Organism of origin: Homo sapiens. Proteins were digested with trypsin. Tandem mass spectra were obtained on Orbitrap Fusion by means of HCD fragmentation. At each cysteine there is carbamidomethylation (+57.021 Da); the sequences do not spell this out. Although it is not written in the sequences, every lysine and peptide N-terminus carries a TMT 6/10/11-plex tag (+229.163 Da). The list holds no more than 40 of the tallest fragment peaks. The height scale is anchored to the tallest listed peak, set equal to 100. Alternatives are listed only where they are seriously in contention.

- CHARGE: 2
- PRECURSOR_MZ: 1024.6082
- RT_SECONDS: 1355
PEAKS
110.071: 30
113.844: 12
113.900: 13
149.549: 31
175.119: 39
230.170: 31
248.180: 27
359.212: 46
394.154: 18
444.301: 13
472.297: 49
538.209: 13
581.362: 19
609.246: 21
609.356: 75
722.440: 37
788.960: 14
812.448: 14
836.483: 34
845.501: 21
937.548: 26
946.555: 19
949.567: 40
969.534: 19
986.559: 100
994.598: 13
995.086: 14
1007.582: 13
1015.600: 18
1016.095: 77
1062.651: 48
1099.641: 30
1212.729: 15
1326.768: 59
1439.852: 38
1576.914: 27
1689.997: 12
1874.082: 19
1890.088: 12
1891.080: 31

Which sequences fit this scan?
ELHINLIPNKQDR (prob. 0.99)

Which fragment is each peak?
986.559 [y(6)+] | 1016.095 [precursor-NH3++] | 609.356 [b(3)+] | 1326.768 [y(9)+] | 472.297 [b(2)+] | 1062.651 [b(7)+] | 359.212 [b(1)+] | 949.567 [b(6)+] | 175.119 [y(1)+] | 1439.852 [y(10)+] | 722.440 [b(4)+] | 836.483 [b(5)+] | 230.170 [whole tag] | 1099.641 [y(7)+] | 110.071 [imm. H] | 1576.914 [y(11)+] | 937.548 [b(12)++] | 845.501 [y(12)++] | 969.534 [y(6)-NH3+] | 1874.082 [b(12)+] | 581.362 [a(3)+] | 1015.600 [precursor-H2O++] | 1212.729 [y(8)+] | 812.448 [int(PNKQD)] | 788.960 [y(11)++] | 444.301 [a(2)+] | 1689.997 [y(12)+]

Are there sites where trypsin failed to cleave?
Missed cleavages: 1; C-terminal to K10.